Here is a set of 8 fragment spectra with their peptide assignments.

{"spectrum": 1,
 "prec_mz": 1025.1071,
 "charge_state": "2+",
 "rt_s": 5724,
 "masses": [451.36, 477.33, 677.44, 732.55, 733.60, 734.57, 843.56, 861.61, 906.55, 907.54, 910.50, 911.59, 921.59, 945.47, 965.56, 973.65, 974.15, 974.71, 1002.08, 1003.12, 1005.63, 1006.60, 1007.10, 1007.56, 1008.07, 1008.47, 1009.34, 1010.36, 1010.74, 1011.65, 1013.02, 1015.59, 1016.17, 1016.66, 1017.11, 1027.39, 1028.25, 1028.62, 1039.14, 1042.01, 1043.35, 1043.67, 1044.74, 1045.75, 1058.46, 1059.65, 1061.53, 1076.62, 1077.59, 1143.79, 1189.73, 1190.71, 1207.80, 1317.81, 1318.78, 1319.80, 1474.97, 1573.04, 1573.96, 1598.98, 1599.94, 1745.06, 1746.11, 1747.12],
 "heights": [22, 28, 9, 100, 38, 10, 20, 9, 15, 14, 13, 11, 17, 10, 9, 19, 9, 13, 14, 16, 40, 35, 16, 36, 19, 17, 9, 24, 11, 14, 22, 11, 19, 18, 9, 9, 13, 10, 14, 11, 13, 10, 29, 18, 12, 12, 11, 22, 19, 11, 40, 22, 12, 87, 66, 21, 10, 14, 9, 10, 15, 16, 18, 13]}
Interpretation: [iTRAQ8plex]-GDVTTQVALQPALK[iTRAQ8plex]
Match confidence: 99%
Competing matches: n/a
Mass error: -4.6 ppm
Share of listed intensity explained: 53%
Taxon: Rattus norvegicus
Measured neutral mass: 2048.200 Da
Stretches of unproven order: G1-D2, V3-T4, T5-Q6, P11-L13
Ions assigned:
| m/z | ion |
|---|---|
| 451.36 | y1 |
| 477.33 | b2 |
| 677.44 | b4 |
| 732.55 | y4 |
| 733.60 | y4 13C |
| 843.56 | y5-NH3 |
| 906.55 | b6 |
| 973.65 | y6 |
| 1005.63 | b7 |
| 1016.17 | parent-H2O 2+ |
| 1044.74 | y7 |
| 1045.75 | y7 13C |
| 1059.65 | b8-NH3 |
| 1076.62 | b8 |
| 1077.59 | b8 13C |
| 1143.79 | y8 |
| 1189.73 | b9 |
| 1190.71 | b9 13C |
| 1317.81 | b10 |
| 1318.78 | b10 13C |
| 1573.04 | y12 |
| 1573.96 | y12 13C |
| 1598.98 | b13 |

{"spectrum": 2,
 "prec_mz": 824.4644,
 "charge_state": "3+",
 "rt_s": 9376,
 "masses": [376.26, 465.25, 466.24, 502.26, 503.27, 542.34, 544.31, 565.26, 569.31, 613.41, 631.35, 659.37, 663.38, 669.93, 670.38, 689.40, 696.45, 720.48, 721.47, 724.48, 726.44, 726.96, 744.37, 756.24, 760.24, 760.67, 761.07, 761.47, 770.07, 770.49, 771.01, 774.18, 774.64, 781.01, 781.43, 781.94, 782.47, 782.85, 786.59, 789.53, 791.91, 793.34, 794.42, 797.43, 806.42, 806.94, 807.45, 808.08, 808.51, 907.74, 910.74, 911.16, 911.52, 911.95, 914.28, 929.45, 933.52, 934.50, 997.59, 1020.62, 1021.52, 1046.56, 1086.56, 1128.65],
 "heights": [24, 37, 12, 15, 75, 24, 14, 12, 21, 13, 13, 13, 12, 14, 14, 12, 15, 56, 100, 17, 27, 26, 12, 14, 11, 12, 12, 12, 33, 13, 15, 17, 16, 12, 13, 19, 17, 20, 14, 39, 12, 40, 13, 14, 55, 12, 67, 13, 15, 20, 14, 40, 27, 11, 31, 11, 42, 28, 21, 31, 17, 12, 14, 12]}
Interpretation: [iTRAQ8plex]-APPPIAYNPLLSPFFPQAAR
Match confidence: 90%
Competing matches: n/a
Mass error: +1.4 ppm
Share of listed intensity explained: 18%
Taxon: Rattus norvegicus
Measured neutral mass: 2470.371 Da
Stretches of unproven order: P2-N8, P9-L10, P13-F14, P16-R20
Ions assigned:
| m/z | ion |
|---|---|
| 376.26 | b1 |
| 542.34 | y5 |
| 669.93 | b10 2+ |
| 689.40 | y6 |
| 726.44 | b11 2+ |
| 770.07 | b12 2+ |
| 933.52 | y8 |
| 934.50 | y8 13C |
| 1020.62 | y9 |
| 1021.52 | y9 13C |
| 1128.65 | b8 |

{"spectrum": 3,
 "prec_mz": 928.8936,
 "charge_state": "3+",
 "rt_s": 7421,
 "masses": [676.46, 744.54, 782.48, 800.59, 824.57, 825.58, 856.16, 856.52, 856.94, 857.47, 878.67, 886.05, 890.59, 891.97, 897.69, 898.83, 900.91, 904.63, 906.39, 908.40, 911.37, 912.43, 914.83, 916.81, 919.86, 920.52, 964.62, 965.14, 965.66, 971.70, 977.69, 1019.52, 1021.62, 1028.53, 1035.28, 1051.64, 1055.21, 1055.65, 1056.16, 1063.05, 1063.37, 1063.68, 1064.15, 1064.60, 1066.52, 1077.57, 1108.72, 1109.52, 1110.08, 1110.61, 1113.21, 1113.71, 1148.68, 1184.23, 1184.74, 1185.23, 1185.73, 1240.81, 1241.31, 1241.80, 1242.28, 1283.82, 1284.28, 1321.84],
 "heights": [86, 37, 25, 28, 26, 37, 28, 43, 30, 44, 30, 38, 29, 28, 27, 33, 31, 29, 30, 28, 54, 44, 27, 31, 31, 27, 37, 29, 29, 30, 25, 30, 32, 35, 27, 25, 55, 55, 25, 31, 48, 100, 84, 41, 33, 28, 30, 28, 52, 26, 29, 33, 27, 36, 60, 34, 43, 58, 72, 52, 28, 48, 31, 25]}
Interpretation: [iTRAQ8plex]-LAAAILGGVDQIHIK[iTRAQ8plex]PGAK[iTRAQ8plex]
Match confidence: 99%
Competing matches: n/a
Mass error: -20.2 ppm
Share of listed intensity explained: 20%
Taxon: Rattus norvegicus
Measured neutral mass: 2783.659 Da
Stretches of unproven order: V9-D10, Q11-H13, P16-K19
Ions assigned:
| m/z | ion |
|---|---|
| 676.46 | y4 |
| 744.54 | b5 |
| 782.48 | b13 2+ |
| 800.59 | y9 2+ |
| 964.62 | y13 2+ |
| 971.70 | b8 |
| 1021.62 | y14 2+ |
| 1055.21 | b15 2+ |
| 1077.57 | y15 2+ |
| 1108.72 | y5 |
| 1113.21 | y16 2+ |
| 1148.68 | y17 2+ |
| 1184.23 | y18 2+ |

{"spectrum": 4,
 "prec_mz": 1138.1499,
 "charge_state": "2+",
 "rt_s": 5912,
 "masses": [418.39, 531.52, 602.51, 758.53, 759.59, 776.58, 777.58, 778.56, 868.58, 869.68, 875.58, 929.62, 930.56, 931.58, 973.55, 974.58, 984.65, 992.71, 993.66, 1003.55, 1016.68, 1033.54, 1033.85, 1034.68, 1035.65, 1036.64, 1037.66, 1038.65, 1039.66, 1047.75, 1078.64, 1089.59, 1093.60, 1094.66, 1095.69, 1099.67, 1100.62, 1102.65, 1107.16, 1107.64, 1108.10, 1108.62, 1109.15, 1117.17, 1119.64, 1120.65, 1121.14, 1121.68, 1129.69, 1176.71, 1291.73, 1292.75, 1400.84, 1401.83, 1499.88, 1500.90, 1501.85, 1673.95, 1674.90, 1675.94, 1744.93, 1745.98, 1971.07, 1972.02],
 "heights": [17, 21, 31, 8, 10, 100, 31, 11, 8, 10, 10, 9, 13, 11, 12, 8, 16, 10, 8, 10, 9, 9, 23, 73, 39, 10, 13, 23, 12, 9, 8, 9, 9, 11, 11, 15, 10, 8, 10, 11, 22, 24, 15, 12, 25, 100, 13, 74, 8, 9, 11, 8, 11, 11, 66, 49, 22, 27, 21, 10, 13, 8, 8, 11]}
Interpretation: [iTRAQ8plex]-LIAPVADDETAVPNNK[iTRAQ8plex]
Match confidence: 99%
Competing matches: n/a
Mass error: +7.5 ppm
Share of listed intensity explained: 42%
Taxon: Rattus norvegicus
Measured neutral mass: 2274.285 Da
Stretches of unproven order: P4-A6, T10-A11, P13-K16
Ions assigned:
| m/z | ion |
|---|---|
| 418.39 | b1 |
| 531.52 | b2 |
| 602.51 | b3 |
| 758.53 | y4-H2O |
| 759.59 | y4-NH3 |
| 776.58 | y4 |
| 777.58 | y4 13C |
| 869.68 | b6 |
| 875.58 | y5 |
| 929.62 | y6-NH3 or y15 2+ |
| 984.65 | b7 |
| 1047.75 | y7 |
| 1099.67 | b8 |
| 1100.62 | b8 13C |
| 1176.71 | y8 |
| 1291.73 | y9 |
| 1292.75 | y9 13C |
| 1400.84 | b11 |
| 1401.83 | b11 13C |
| 1499.88 | b12 |
| 1500.90 | b12 13C |
| 1673.95 | y13 |
| 1674.90 | y13 13C |
| 1744.93 | y14 |
| 1745.98 | y14 13C |

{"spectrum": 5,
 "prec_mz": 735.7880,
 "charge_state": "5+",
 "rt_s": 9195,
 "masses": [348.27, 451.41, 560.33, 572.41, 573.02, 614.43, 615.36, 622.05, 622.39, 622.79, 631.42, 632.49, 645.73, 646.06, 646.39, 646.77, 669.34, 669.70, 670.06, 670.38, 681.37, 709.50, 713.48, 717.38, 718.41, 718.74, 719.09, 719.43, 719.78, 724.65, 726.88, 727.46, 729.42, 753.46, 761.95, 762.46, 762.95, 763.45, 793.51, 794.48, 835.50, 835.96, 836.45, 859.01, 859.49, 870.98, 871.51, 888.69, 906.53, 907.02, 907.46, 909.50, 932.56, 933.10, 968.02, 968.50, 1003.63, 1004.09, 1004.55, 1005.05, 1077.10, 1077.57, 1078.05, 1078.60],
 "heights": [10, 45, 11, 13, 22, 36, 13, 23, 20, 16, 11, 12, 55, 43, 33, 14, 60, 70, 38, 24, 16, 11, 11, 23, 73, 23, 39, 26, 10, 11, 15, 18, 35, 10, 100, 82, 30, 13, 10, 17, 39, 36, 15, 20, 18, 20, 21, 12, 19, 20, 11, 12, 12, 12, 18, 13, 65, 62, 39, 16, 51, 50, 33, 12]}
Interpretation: [iTRAQ8plex]-FSK[iTRAQ8plex]EEIDQMFAAFPPDVTGNLDYK[iTRAQ8plex]
Match confidence: 90%
Competing matches: n/a
Mass error: -1.9 ppm
Share of listed intensity explained: 28%
Measured neutral mass: 3673.904 Da
Stretches of unproven order: F1-Q8, P15-L21
Ions assigned:
| m/z | ion |
|---|---|
| 451.41 | y1 |
| 614.43 | y2 |
| 615.36 | y2 13C |
| 713.48 | y10 2+ |
| 729.42 | y3 |
| 761.95 | y11 2+ |
| 793.51 | b8 2+ |
| 835.50 | y12 2+ |
| 859.01 | b9 2+ |
| 870.98 | y13 2+ |
| 906.53 | y14 2+ |
| 932.56 | b10 2+ |
| 968.02 | b11 2+ |
| 1003.63 | b12 2+ |
| 1077.10 | b13 2+ |

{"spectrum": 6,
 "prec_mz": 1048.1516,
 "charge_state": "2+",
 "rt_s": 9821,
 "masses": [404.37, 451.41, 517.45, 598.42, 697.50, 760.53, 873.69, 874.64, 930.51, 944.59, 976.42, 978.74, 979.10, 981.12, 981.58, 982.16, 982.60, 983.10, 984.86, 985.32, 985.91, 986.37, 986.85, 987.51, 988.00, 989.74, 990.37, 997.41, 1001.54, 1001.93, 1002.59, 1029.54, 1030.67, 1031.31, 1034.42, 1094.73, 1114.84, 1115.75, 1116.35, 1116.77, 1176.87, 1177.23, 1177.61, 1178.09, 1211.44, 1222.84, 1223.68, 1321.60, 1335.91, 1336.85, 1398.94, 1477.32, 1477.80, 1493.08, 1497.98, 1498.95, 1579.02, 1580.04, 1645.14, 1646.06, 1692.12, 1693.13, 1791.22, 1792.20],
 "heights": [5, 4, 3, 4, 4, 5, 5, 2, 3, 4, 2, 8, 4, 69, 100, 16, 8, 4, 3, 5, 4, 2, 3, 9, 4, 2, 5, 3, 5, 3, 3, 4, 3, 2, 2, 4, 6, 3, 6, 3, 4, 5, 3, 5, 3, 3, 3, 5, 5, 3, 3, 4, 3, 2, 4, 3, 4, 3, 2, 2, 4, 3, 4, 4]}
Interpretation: [iTRAQ8plex]-VISGVLQLGNIVFK[iTRAQ8plex]
Match confidence: 99%
Competing matches: n/a
Mass error: -6.7 ppm
Share of listed intensity explained: 45%
Taxon: Rattus norvegicus
Measured neutral mass: 2094.289 Da
Stretches of unproven order: S3-V5, G9-I11
Ions assigned:
| m/z | ion |
|---|---|
| 404.37 | b1 |
| 451.41 | y1 |
| 517.45 | b2 |
| 598.42 | y2 |
| 697.50 | y3 |
| 760.53 | b5 |
| 873.69 | b6 |
| 874.64 | b6 13C |
| 981.58 | y6 |
| 1001.54 | b7 |
| 1094.73 | y7 |
| 1114.84 | b8 |
| 1115.75 | b8 13C |
| 1222.84 | y8 |
| 1223.68 | y8 13C |
| 1335.91 | y9 |
| 1336.85 | y9 13C |
| 1398.94 | b11 |
| 1497.98 | b12 |
| 1498.95 | b12 13C |
| 1579.02 | y12 |
| 1580.04 | y12 13C |
| 1645.14 | b13 |
| 1646.06 | b13 13C |
| 1692.12 | y13 |
| 1693.13 | y13 13C |

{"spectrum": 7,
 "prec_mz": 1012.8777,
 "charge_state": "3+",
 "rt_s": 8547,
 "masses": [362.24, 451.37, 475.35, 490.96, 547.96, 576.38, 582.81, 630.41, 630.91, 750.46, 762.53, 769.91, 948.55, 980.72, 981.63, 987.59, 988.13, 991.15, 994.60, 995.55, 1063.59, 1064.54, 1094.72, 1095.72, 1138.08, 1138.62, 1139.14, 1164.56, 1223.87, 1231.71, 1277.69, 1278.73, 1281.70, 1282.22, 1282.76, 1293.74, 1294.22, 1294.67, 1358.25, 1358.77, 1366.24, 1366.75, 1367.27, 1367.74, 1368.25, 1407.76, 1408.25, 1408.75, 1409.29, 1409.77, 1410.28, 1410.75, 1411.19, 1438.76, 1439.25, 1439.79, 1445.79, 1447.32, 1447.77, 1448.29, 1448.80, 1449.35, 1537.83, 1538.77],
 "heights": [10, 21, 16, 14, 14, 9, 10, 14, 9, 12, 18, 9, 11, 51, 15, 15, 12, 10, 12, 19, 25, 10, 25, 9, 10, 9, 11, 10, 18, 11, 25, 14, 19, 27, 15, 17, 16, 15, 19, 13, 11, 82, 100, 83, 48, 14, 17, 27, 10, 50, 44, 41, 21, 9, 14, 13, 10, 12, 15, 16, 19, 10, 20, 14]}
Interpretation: [iTRAQ8plex]-GITWGEDTLMEYLENPK[iTRAQ8plex]K[iTRAQ8plex]
Match confidence: 99%
Competing matches: n/a
Mass error: -9.6 ppm
Share of listed intensity explained: 35%
Measured neutral mass: 3035.611 Da
Stretches of unproven order: G5-E6, Y12-L13, P16-K17
Ions assigned:
| m/z | ion |
|---|---|
| 362.24 | b1 |
| 451.37 | y1 |
| 475.35 | b2 |
| 490.96 | y3 2+ |
| 547.96 | y4 2+ |
| 576.38 | b3 |
| 630.41 | b9-H2O 2+ |
| 750.46 | y7 2+ |
| 762.53 | b4 |
| 948.55 | b6 |
| 980.72 | y3 |
| 981.63 | y3 13C |
| 987.59 | y11 2+ |
| 1063.59 | b7 |
| 1064.54 | b7 13C |
| 1094.72 | y4 |
| 1095.72 | y4 13C |
| 1138.08 | y14 2+ |
| 1164.56 | b8 |
| 1223.87 | y5 |
| 1277.69 | b9 |
| 1278.73 | b9 13C |
| 1281.70 | y16 2+ |
| 1293.74 | b17 2+ |
| 1408.75 | b10 |
| 1537.83 | b11 |
| 1538.77 | b11 13C |

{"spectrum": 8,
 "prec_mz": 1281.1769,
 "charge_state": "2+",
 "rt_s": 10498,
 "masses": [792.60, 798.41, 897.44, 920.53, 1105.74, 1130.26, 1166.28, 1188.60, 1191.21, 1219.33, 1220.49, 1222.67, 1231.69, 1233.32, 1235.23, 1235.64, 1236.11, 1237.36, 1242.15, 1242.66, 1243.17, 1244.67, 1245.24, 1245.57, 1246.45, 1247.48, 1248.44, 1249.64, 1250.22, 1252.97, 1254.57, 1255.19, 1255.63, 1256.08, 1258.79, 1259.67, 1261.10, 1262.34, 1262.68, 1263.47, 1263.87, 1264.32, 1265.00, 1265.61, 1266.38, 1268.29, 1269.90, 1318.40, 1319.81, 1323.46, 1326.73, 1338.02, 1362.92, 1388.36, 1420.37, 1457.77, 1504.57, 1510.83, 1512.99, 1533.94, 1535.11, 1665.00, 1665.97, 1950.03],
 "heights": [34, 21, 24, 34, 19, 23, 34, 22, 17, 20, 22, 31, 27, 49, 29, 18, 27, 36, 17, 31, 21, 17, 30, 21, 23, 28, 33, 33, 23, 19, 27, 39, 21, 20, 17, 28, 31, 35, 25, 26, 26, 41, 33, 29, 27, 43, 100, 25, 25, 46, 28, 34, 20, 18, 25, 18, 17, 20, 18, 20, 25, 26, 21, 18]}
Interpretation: [Acetyl]-AEEGIAAGGVMDVNTALQEVLK[iTRAQ8plex]
Match confidence: 90%
Competing matches: n/a
Mass error: +1.2 ppm
Share of listed intensity explained: 16%
Measured neutral mass: 2560.339 Da
Stretches of unproven order: A1-G9, D12-V13, N14-T15, A16-L17, E19-K22
Ions assigned:
| m/z | ion |
|---|---|
| 792.60 | y4 |
| 798.41 | b9 |
| 897.44 | b10 |
| 920.53 | y5 |
| 1242.66 | b13 |
| 1319.81 | y9 |
| 1457.77 | b15 |
| 1510.83 | b16-H2O |
| 1533.94 | y11 |
| 1665.00 | y12 |
| 1665.97 | y12 13C |

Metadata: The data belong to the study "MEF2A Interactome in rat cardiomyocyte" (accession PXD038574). Species of origin: Rattus norvegicus. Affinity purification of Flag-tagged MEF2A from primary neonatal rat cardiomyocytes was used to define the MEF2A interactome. Digestion was done with trypsin. Instrument: Orbitrap Fusion, CID. Low-resolution MS/MS; allow 0.5 m/z on fragment masses.